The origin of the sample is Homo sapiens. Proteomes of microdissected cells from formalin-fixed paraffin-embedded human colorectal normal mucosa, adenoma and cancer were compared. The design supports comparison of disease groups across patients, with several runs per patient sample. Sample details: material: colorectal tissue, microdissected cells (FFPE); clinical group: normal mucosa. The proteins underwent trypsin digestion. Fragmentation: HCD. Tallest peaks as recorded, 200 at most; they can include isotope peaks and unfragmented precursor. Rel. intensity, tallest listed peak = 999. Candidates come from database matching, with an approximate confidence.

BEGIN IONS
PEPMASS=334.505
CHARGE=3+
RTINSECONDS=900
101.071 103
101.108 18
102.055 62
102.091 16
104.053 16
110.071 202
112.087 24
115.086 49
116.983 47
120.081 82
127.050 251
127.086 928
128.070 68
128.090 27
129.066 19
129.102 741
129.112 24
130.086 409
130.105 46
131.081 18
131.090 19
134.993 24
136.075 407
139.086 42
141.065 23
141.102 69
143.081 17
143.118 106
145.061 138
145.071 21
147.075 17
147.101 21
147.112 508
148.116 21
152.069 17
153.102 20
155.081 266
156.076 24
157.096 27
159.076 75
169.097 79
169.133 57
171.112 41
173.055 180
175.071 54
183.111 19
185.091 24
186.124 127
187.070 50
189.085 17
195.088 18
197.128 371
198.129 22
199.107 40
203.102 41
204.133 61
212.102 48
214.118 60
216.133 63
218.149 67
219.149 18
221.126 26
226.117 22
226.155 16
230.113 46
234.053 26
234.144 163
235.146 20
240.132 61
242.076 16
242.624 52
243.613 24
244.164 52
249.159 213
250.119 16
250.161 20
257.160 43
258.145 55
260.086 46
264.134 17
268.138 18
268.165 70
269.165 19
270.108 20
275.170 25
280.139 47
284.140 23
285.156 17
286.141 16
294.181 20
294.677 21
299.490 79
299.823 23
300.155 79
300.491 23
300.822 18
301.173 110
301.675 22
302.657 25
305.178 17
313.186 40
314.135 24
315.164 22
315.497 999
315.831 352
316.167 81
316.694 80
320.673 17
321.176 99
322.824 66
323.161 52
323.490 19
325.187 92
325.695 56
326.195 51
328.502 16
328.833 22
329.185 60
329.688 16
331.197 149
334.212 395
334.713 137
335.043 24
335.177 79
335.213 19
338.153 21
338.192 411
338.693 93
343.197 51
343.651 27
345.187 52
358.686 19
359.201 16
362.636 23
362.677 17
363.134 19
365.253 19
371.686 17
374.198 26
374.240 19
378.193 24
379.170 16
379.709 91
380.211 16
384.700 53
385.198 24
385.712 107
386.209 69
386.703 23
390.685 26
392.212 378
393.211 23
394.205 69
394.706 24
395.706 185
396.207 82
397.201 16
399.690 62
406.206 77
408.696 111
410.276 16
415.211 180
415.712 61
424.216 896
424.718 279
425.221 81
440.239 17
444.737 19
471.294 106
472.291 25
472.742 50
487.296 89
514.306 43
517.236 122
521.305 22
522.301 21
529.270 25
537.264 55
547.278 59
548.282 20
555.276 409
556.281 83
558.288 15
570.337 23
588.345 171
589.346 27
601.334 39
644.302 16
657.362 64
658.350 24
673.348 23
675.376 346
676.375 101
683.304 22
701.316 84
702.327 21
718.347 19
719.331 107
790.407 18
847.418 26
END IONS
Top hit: GPGDSTRPSK, very strong, 99%
Backbone bonds with an ion: 9 of 9
Source protein: Protein SCO1 homolog, mitochondrial (SCO1, O75880)
Taxon: Homo sapiens
Order not fixed by the main ion series: none
Interpreted peaks:
147.112 y1
234.144 y2
331.197 y3
487.296 y4
588.345 y5
294.677 y5(2+)
675.376 y6
338.192 y6(2+)
790.407 y7
395.706 y7(2+)
847.418 y8
424.216 y8(2+)
472.742 y9(2+)
315.497 y9(3+)
155.081 b2
212.102 b3
129.102 y1-H2O
130.086 y1-NH3
216.133 y2-H2O
313.186 y3-H2O
157.096 y3-H2O(2+)
570.337 y5-H2O
657.362 y6-H2O
658.350 y6-NH3
329.185 y6-H2O(2+)
386.703 y7-H2O(2+)
415.211 y8-H2O(2+)
127.086 a2
328.502 prec-H2O(3+)
242.076 GDS-H2O internal
260.086 GDS internal
270.108 PGD internal
345.187 STR internal
101.108 K immonium
112.087 R-NH3 immonium
129.112 R immonium
128.090 a2 M+1
130.105 y1-H2O M+1
131.090 y1-NH3 M+1
148.116 y1 M+1
235.146 y2 M+1
315.831 y9(3+) M+1
316.167 y9(3+) M+2
329.688 y6-H2O(2+) M+1
338.693 y6(2+) M+1
396.207 y7(2+) M+1
415.712 y8-H2O(2+) M+1
424.718 y8(2+) M+1
425.221 y8(2+) M+2
589.346 y5 M+1
676.375 y6 M+1